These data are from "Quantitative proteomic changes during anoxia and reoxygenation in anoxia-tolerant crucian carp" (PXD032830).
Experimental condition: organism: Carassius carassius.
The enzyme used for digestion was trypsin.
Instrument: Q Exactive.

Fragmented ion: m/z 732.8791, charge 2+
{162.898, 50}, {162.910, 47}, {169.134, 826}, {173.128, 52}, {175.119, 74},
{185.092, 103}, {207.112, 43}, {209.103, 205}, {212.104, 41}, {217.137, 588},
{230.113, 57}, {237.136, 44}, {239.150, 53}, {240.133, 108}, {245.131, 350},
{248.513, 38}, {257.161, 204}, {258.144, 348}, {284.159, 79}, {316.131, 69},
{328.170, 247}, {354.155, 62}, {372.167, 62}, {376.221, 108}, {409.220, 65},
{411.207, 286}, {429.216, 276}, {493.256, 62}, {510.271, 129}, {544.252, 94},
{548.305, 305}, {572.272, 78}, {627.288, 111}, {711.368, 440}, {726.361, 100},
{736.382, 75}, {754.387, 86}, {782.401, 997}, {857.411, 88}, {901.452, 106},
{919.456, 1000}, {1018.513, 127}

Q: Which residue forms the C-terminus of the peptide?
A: The residue is lysine (K).

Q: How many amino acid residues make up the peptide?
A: Its length is 13 residues.

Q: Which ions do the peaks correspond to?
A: 209.10 HA internal | 212.10 TQ-H2O internal | 217.14 a2 | 230.11 TQ internal | 237.14 VH internal | 245.13 b2 | 257.16 y2-H2O | 258.14 y2-NH3 | 328.17 b3-H2O | 372.17 HAY internal | 376.22 y3 | 409.22 TVHA internal | 429.22 b4-H2O | 548.31 y5 | 711.37 y6 | 736.38 b7-H2O | 754.39 b7 | 782.40 y7 | 901.45 y8-H2O | 919.46 y8 | 1018.51 b9

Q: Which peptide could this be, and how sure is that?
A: LMTTVHAYTATQK (confident)

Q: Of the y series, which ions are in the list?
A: y3, y5, y6, y7 and y8.

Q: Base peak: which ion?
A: m/z: 919.456 | Ion: y8 | Description: the last 8 residues (HAYTATQK), charge 1+